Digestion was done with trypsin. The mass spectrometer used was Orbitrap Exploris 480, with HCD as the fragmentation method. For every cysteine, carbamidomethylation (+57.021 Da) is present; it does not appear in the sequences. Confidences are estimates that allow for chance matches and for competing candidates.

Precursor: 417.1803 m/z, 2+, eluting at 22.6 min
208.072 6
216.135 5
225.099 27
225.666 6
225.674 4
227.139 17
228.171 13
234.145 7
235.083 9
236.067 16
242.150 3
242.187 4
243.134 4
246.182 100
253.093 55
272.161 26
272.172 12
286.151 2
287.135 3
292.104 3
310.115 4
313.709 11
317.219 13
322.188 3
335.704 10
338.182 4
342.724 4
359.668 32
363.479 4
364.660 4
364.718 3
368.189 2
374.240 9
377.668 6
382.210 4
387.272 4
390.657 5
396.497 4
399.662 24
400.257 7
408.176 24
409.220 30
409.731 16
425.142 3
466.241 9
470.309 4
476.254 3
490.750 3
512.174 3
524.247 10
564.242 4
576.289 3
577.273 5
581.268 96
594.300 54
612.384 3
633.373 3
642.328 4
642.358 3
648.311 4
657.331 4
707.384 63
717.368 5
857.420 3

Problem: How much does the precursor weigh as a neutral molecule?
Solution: Result 832.346 Da; calc: (m/z − 1.00728) × 2.

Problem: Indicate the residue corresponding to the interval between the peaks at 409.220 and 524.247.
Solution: The gap comes to 115.027. The residue that fits is aspartate (D), residue mass 115.027.

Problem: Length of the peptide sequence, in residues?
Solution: Number of residues: 7.

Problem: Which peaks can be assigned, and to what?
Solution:
a2: 225.099
b2-H2O: 235.083
b2: 253.093
b3-H2O: 292.104
b3: 310.115
y2: 322.188
y6(2+): 359.668
precursor-H2O(2+): 408.176
y3: 409.220
b4: 425.142
b5: 512.174
y4: 524.247
y5-NH3: 564.242
y5: 581.268

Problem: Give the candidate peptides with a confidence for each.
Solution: DHGDSFR, 0.99

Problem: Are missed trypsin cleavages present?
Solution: None were missed.

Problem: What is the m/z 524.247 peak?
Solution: m/z 524.247: y4, the last 4 residues (DSFR), charge 1+.

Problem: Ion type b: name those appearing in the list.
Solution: b2, b3, b4 and b5.